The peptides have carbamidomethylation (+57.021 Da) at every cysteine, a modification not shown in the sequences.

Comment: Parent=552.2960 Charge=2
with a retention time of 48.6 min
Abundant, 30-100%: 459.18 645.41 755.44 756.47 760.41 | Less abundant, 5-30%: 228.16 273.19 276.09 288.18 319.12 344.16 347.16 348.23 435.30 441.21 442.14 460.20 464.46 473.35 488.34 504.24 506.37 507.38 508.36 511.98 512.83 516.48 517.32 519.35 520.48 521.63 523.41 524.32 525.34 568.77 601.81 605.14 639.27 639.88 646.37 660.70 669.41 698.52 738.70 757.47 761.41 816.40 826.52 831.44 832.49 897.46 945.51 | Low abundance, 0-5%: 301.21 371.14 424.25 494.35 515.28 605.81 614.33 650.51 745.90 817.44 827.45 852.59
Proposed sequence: ASNADPLFLR, 0.99
PTMs: none
Monoisotopic mass: 1102.5771 Da
Intensity explained: 45%
Bond coverage: 6 of 9
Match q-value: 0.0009
Organism: Trypanosoma cruzi
Precursor neutral mass: 1102.577 Da
Residues whose order the peaks leave open: A1-S2, P6-L7, L9-R10
Identified fragments: 645.41 (y5); 760.41 (y6); 459.18 (b5); 646.37 (y5 M+1); 473.35 (y8²⁺); 761.41 (y6 M+1); 831.44 (y7); 442.14 (b5-NH3); 344.16 (b4); 435.30 (y3); 945.51 (y8); 441.21 (b5-H2O); 288.18 (y2); 273.19 (b3); 460.20 (b5 M+1); 669.41 (b7); 816.40 (b8); 832.49 (y7 M+1)

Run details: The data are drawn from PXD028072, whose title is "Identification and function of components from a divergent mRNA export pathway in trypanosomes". Organism(s): Trypanosoma cruzi Dm28c. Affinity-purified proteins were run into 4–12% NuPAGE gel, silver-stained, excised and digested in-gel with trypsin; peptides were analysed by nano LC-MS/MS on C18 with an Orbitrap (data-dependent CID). Sample conditions: strain: Dm28c; treatment: pull-down bait TcSub2. Protease: trypsin. Spectra from LTQ Orbitrap XL ETD. Fragment tolerance: 0.5 m/z.